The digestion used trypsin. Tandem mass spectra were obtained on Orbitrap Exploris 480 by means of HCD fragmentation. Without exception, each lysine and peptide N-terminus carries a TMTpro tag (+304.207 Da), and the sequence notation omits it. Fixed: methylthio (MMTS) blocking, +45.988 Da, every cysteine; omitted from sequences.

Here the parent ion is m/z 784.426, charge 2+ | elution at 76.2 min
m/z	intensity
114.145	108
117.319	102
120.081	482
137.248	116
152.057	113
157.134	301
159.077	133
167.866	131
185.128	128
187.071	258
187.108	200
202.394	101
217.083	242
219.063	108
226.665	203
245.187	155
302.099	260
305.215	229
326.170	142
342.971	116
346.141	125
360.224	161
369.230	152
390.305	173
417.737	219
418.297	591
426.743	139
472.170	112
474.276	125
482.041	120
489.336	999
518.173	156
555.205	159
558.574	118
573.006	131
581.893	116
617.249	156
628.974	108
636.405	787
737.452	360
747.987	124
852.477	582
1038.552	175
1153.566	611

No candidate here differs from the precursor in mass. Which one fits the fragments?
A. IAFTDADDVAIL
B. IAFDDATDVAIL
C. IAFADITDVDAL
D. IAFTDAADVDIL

Select A (IAFTDADDVAIL). Looking at matched b and y ions, we get 8 for A, 6 for B, 3 for C and 6 for D.

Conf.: very high, 99%
Fragment ions:
489.336 b2
636.405 b3
1153.566 b8
418.297 b1
852.477 b5
120.081 imm. F
737.452 b4
157.134 int AI-28
302.099 int DAD
187.071 int DA
217.083 int TD
305.215 cleaved tag
1038.552 b7
390.305 a1
245.187 y2
159.077 int DA-28
185.128 int AI